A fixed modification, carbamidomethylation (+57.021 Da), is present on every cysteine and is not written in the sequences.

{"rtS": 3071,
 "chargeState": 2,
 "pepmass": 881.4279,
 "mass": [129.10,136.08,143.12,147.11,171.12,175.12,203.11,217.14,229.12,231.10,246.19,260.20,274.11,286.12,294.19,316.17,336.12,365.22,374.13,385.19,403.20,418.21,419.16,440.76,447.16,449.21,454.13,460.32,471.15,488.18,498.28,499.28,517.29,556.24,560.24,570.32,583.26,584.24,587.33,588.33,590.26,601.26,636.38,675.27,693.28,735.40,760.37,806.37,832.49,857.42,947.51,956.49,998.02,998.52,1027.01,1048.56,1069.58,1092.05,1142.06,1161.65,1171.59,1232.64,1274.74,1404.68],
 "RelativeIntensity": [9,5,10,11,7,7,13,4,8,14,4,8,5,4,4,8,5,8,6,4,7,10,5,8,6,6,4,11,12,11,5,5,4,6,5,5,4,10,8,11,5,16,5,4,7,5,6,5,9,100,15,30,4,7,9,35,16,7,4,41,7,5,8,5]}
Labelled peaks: {"175.12": "y(1)", "418.21": "y(4)", "590.26": "y(6)", "760.37": "y(8)", "857.42": "y(9)", "956.49": "y(10)", "1069.58": "y(11)", "1232.64": "y(12)", "229.12": "b(2)", "693.28": "b(6)", "806.37": "b(7)", "675.27": "b(6)-H2O", "336.12": "internal-N(+0.98)GY", "449.21": "internal-N(+0.98)GYI", "136.08": "imm Y"}
Possible peptides:
- LDEN(+0.98)GYIVPGLGDAGDR - very likely
PTMs: deamidation on N4 | Theoretical neutral mass: 1760.8217 Da | Matched intensity: 34% | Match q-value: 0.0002 | Neutral mass: 1760.841 Da

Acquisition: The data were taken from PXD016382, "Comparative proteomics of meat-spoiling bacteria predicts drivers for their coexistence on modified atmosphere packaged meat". Conditions of this sample: material: bacterial cells; medium: meat simulation medium; time: exponential growth phase. Protein digestion was performed with trypsin. The measurements used Q Exactive HF-X as the mass spectrometer and HCD for fragmentation.